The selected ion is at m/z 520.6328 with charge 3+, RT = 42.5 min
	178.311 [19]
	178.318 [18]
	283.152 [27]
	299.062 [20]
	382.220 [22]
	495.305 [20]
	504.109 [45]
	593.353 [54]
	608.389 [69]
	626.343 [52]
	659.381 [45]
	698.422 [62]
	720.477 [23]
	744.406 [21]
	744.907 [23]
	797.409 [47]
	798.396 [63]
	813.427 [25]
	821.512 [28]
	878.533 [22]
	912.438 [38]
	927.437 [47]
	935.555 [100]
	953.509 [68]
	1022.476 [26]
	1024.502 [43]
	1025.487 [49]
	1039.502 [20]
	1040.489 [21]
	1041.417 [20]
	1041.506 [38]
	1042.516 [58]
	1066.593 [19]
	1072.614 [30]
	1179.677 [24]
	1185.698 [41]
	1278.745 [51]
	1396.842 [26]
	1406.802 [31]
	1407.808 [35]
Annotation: y8 at 813.427, z5 at 626.343, z8 at 797.409, z9 at 953.509, z10 at 1066.593, z11 at 1179.677, z12 at 1278.745, z13 at 1406.802, c2 at 283.152, c3 at 382.220, c4 at 495.305, c5 at 608.389, c7 at 821.512, c8 at 878.533, c9 at 935.555, c10 at 1072.614, c11 at 1185.698, c11++ at 593.353, c13++ at 698.422, z13+H at 1407.808
ID: HQVIIRGGGHILPY - 0.99
Monoisotopic mass: 1558.8732 Da | Mass error: +2.1 ppm | Share of listed intensity explained: 55% | Bonds covered: 12 of 13 | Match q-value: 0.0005 | Taxon: Homo sapiens

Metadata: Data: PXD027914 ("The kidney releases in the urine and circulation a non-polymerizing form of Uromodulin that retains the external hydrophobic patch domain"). Sample: Homo sapiens. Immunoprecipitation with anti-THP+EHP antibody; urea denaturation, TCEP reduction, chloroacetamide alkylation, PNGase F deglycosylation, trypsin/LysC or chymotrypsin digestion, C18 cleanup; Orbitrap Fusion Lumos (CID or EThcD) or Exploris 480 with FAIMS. Sample details: method: Orbitrap Fusion Lumos, chymotrypsin digest, EThcD. The peptides result from digestion with chymotrypsin. Ions fragmented via EThcD.